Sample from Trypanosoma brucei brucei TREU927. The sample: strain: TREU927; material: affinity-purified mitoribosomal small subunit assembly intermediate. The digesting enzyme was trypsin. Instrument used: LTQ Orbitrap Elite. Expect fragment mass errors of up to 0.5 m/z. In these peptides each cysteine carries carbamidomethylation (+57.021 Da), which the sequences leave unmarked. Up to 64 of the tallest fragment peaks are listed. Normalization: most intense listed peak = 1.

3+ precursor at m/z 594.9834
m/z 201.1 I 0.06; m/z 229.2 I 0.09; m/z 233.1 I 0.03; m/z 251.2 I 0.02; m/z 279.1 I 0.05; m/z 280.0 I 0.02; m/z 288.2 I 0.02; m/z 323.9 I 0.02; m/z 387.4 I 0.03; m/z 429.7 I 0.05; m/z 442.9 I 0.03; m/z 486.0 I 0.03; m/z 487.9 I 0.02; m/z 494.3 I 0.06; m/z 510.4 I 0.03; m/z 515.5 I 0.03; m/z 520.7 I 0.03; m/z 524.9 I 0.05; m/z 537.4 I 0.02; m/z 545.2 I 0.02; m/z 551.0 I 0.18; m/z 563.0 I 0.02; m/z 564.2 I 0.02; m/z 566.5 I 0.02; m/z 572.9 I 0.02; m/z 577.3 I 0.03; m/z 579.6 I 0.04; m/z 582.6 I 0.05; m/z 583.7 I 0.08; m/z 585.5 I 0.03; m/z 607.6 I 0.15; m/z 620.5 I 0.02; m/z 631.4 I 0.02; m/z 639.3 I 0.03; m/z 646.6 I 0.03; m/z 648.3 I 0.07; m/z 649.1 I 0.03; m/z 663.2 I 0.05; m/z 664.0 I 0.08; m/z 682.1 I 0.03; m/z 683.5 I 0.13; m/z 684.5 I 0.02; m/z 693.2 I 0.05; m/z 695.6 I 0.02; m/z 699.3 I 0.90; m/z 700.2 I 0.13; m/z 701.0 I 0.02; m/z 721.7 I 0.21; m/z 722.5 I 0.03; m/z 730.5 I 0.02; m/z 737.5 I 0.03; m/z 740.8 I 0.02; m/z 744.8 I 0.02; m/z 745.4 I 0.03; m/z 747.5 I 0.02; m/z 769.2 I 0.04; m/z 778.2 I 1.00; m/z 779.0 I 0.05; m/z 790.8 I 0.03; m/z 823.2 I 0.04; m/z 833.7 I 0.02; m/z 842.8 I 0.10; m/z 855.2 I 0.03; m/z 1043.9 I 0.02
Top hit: VELDLLLEPDWRER [99%]
Molecular formula: C80H127N21O25
Precursor mass error: -1.6 ppm
Share of listed intensity explained: 44%
Source protein: Uncharacterized protein (Tb11.02.1110, Q386E8)
Protein positions: 138-151
Taxon: Trypanosoma brucei
Order not fixed by the main ion series: E8-R14
Annotated peaks:
- y7(2+), 494.3
- y8(2+), 551.0
- y9(2+), 607.6
- y10(2+), 664.0
- y11(2+), 721.7
- y12(2+), 778.2
- y13(2+), 842.8
- b2, 229.2
- b6, 683.5
- a2, 201.1
- b6 13C, 684.5